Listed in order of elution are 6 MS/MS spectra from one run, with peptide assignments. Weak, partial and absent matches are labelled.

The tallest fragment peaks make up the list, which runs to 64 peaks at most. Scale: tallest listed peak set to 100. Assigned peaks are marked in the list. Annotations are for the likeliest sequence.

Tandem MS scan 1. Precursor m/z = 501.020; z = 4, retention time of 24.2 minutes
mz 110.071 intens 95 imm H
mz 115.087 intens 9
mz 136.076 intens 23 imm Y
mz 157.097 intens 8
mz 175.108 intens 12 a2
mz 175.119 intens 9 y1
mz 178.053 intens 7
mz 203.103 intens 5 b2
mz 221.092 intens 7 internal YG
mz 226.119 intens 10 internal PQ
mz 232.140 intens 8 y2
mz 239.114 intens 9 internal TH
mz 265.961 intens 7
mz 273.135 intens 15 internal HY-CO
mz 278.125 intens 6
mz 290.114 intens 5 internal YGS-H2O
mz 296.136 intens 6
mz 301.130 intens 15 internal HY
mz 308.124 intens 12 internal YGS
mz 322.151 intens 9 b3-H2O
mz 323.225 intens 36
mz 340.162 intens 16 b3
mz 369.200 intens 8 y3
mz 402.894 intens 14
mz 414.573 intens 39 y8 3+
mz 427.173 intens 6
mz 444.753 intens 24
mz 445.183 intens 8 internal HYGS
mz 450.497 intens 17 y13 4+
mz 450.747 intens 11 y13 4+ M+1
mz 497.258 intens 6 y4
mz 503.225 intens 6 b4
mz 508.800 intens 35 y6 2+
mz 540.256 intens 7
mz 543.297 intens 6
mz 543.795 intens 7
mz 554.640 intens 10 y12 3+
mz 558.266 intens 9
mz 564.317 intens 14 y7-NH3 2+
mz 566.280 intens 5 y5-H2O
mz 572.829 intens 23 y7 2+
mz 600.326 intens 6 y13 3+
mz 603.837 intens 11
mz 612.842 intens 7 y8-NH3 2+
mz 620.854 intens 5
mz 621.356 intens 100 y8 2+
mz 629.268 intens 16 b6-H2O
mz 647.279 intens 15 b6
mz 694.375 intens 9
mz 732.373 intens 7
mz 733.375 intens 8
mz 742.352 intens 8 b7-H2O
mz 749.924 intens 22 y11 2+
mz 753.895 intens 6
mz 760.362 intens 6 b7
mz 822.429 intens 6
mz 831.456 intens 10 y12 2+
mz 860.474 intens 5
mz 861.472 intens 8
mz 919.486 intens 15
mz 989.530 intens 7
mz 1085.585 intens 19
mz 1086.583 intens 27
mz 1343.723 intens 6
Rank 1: TTHYGSLPQK[TMTpro]SQHGR - confident

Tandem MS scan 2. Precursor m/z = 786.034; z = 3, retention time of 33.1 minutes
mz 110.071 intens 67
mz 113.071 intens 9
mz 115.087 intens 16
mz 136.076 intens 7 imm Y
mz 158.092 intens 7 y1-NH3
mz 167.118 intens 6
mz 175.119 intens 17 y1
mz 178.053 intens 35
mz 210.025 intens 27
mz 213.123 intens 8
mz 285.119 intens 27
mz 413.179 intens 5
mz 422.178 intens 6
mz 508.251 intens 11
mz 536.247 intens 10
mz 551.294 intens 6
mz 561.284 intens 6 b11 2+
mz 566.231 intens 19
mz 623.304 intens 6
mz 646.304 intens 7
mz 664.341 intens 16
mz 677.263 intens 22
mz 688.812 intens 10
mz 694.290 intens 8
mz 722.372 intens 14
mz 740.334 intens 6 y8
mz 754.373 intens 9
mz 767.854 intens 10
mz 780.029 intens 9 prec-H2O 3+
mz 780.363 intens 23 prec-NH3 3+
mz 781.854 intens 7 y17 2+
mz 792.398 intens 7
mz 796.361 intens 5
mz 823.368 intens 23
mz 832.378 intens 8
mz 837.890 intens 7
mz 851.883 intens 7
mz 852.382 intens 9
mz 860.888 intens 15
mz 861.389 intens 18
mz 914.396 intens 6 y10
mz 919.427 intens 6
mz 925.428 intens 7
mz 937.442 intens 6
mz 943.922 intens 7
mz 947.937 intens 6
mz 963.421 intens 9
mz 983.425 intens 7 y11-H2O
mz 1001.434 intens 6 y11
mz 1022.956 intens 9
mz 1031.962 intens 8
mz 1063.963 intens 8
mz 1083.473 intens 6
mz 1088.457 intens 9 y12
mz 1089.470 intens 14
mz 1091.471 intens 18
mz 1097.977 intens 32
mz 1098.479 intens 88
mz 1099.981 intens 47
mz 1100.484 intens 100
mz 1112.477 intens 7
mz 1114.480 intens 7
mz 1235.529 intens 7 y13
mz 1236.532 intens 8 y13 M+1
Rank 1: [TMTpro]-SSSGGGGGGGRFSSSSGYGGGSSR - fairly confident

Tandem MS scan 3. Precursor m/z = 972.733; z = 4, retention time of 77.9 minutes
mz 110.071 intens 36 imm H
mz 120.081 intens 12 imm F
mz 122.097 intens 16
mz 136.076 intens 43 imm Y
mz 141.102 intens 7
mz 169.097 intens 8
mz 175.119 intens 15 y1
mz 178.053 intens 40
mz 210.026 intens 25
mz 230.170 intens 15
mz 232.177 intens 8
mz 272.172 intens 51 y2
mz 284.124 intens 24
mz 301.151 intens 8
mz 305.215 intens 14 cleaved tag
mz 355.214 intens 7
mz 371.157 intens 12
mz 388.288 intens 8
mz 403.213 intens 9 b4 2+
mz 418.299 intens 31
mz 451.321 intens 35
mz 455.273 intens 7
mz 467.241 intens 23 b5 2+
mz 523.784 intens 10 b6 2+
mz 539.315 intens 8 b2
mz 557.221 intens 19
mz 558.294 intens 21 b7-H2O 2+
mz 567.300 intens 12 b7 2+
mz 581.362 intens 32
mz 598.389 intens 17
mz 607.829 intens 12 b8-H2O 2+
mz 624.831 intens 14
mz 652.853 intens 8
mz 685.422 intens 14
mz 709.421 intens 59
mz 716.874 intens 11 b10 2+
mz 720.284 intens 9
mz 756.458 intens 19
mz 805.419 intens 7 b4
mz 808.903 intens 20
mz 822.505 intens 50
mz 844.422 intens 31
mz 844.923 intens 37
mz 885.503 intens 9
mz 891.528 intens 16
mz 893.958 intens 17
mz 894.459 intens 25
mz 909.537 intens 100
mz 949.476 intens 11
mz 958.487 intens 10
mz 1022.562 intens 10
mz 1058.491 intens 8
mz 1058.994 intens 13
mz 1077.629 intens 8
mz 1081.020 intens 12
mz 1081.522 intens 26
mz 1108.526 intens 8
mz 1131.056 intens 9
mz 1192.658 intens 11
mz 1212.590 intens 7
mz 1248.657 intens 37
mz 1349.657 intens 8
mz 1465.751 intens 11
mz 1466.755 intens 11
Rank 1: [TMTpro]-AYHEQLSVAEITN[Deamidated]AC[Carbamidomethyl]FEPANQMVK[TMTpro]C[Carbamidomethyl]DPR - tentative / [TMTpro]-AYHEQLSVAEITNAC[Carbamidomethyl]FEPAN[Deamidated]QMVK[TMTpro]C[Carbamidomethyl]DPR - doubtful / [TMTpro]-AYHEQLSVAEITNAC[Carbamidomethyl]FEPANQMVK[TMTpro]C[Carbamidomethyl]DPR via the M+1 peak - doubtful / [TMTpro]-AYHEQLSVAEITNAC[Carbamidomethyl]FEPANQ[Deamidated]MVK[TMTpro]C[Carbamidomethyl]DPR - doubtful

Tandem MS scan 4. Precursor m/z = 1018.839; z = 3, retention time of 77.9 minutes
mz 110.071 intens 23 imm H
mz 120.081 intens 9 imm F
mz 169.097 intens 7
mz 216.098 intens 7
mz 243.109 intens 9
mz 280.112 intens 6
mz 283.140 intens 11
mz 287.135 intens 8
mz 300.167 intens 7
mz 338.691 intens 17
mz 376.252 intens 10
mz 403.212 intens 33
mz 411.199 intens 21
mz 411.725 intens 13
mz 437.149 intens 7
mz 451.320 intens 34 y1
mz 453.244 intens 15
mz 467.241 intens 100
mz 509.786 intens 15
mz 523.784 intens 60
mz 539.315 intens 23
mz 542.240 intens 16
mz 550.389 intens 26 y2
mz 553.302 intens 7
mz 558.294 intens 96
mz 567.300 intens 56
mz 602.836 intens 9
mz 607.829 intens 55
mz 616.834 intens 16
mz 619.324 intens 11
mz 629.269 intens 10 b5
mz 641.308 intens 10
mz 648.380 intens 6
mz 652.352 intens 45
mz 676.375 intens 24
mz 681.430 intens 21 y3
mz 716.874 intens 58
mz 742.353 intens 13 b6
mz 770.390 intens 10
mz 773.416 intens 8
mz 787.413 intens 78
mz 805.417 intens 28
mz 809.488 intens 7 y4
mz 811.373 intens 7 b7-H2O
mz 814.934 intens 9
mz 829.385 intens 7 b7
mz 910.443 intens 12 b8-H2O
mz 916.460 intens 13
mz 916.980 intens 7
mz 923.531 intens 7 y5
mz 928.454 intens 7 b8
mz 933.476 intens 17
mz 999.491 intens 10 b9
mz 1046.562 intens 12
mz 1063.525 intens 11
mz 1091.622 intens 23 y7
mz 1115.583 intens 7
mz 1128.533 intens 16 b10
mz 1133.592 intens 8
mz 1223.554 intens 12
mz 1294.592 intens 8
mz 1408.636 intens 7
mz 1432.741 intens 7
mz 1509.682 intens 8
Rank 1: AYHEQLSVAEITNAC[Carbamidomethyl]FEPANQMVK[TMTpro] - confident

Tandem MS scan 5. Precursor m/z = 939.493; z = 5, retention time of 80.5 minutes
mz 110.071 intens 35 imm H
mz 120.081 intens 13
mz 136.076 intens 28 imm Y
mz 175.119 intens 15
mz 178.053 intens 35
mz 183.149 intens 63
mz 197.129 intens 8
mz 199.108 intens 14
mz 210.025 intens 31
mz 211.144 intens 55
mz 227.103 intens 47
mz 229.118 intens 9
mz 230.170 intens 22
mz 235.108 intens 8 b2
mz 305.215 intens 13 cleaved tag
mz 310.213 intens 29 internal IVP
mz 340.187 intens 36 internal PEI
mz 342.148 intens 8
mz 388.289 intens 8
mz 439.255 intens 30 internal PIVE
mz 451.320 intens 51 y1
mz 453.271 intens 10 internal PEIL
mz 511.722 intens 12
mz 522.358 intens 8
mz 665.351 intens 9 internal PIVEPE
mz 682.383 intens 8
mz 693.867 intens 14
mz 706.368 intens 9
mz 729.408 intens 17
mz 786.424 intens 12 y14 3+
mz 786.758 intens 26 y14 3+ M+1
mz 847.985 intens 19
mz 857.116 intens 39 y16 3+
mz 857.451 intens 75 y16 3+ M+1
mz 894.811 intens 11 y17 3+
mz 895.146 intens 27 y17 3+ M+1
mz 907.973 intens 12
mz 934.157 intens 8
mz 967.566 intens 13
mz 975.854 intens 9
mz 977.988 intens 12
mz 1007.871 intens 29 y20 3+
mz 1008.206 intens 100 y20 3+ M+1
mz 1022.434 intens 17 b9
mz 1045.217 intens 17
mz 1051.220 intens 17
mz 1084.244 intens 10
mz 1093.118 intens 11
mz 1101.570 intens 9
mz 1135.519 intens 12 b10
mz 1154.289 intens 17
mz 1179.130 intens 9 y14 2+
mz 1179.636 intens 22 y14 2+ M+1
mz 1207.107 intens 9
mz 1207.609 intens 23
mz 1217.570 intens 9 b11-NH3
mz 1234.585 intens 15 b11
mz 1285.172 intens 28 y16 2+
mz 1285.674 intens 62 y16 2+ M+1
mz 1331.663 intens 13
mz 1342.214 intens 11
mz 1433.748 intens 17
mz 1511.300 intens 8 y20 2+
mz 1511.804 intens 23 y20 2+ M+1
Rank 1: YASIC[Carbamidomethyl]QQNGIVPIVEPEILPDGDHDLK[TMTpro]RC[Carbamidomethyl]QYVTEK[TMTpro] - fairly confident

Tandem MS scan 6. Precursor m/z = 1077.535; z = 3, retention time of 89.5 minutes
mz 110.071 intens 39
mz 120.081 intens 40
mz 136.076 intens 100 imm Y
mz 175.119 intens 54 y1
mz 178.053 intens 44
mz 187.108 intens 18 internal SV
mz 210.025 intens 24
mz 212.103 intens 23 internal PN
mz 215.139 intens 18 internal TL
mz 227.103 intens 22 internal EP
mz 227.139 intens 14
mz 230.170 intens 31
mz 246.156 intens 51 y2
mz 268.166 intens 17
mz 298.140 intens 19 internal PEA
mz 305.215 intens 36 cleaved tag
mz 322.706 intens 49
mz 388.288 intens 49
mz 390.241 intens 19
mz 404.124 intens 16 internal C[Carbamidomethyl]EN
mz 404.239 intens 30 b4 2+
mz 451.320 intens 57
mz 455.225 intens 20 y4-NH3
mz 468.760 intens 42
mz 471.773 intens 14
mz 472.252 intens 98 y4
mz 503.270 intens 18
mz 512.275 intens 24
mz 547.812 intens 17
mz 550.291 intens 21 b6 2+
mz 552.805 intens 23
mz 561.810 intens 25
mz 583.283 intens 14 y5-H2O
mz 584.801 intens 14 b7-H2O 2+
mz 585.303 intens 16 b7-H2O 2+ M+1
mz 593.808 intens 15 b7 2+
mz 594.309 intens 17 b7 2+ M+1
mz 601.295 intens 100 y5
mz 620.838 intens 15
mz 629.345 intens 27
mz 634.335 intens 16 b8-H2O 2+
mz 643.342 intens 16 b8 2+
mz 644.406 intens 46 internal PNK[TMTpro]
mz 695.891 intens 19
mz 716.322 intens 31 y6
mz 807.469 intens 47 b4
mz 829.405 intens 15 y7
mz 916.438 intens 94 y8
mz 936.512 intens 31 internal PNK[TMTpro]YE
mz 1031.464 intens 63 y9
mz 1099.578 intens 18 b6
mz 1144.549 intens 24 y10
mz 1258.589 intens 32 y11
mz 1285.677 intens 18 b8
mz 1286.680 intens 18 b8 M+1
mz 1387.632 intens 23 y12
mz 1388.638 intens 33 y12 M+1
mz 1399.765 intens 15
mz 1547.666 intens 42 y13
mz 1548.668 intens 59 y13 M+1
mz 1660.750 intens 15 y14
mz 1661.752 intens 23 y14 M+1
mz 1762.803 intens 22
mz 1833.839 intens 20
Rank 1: YPNK[TMTpro]YESVIATLC[Carbamidomethyl]ENLDSLDEPEAR - fairly confident

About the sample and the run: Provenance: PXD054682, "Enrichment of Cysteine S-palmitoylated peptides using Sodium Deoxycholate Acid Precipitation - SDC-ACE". The study's record names Acyrthosiphon pisum and Mus musculus. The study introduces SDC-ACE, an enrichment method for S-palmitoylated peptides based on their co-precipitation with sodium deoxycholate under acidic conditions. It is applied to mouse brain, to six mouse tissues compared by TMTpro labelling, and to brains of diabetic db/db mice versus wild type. Experimental condition: material: tissue membrane protein fraction (pooled TMT mix of six tissues); tmt channels: kidney, heart, brain, liver, brown adipose tissue, white adipose tissue (2 replicates each), tissue mixture; extract: SDC-ACE enriched de-palmitoylated peptides; method: TMTpro labelling, high pH RP fractionation, Orbitrap Exploris 480, HCD; fraction: high pH fraction 04. Peptides were produced with trypsin as the protease. The experiment used HCD for fragmentation.